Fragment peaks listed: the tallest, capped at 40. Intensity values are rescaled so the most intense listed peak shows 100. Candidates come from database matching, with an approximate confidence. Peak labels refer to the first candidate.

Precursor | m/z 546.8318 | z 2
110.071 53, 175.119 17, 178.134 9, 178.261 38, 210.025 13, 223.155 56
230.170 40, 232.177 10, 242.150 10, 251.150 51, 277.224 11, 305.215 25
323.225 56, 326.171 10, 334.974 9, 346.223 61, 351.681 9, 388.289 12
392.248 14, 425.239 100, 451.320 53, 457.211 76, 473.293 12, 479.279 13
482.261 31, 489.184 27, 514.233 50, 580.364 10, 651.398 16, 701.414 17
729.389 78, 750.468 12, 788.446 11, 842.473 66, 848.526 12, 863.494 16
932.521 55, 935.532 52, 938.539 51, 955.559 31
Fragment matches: b2 242.150, tag ion 305.215, b3-NH3 326.171, b4-NH3 425.239, y1 451.320, y2 580.364, y3 651.398, y4 750.468
Candidates:
1. LQTVAEK[TMTpro] (high)
Molecular formula: C42[13C]7H86N10[15N]2O15
Calculated mass: 1091.6511 Da
Backbone bonds with an ion: 5 of 6
Protein: DNA damage-binding protein 1 (Ddb1, Q3U1J4)
Protein's organism: Mus musculus

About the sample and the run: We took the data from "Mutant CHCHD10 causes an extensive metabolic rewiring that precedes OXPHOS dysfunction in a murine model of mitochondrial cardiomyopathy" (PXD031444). Origin (species): Mus musculus. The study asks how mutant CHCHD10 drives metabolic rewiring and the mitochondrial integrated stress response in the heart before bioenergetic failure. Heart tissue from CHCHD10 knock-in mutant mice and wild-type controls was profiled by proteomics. Sample conditions: material: heart. Digested with trypsin. Instrument: Orbitrap Fusion Lumos; fragmentation: HCD.